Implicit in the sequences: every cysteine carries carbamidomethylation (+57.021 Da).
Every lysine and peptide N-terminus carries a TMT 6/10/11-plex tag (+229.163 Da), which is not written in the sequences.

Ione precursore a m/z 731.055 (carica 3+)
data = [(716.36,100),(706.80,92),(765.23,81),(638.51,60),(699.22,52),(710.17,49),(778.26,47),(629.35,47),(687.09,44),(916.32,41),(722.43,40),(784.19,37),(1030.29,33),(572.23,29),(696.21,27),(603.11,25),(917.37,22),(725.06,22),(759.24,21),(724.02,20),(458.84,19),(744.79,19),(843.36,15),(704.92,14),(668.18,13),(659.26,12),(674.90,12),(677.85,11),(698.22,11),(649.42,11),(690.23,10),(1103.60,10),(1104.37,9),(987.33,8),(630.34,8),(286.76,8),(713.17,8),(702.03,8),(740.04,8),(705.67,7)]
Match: RVSGTIPYTAPEVCQAGR (good)
Mods: only the fixed ones; Elemental formula: C91[13C]4H156N27[15N]O29S; Calculated monoisotopic mass: 2190.1418 Da; Cleavages seen: 8 of 17; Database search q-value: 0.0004; Protein: Serine/threonine-protein kinase SBK1 (Sbk1, Q8QZX0); Species: Mus musculus; Precursor neutral mass: 2190.143 Da; Order not fixed by the main ion series: R1-S3, T5-I6, P7-Y8, V13-R18
Peak assignments:
286.76 → b3 2+
458.84 → y8 2+
572.23 → b3
603.11 → b9 2+
629.35 → b4
630.34 → b4 iso1
638.51 → b10 2+
674.90 → y12 2+
677.85 → b11-H2O 2+
687.09 → b11 2+
690.23 → y6
713.17 → b5-NH3
725.06 → precursor-H2O 3+
843.36 → b6
916.32 → y8
917.37 → y8 iso1
987.33 → y9
1103.60 → b8

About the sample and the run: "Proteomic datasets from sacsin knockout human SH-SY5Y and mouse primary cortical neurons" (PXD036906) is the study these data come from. Organism: Mus musculus. Protease: trypsin. The data were collected using CID fragmentation. Fragment m/z values are accurate only to about 0.5.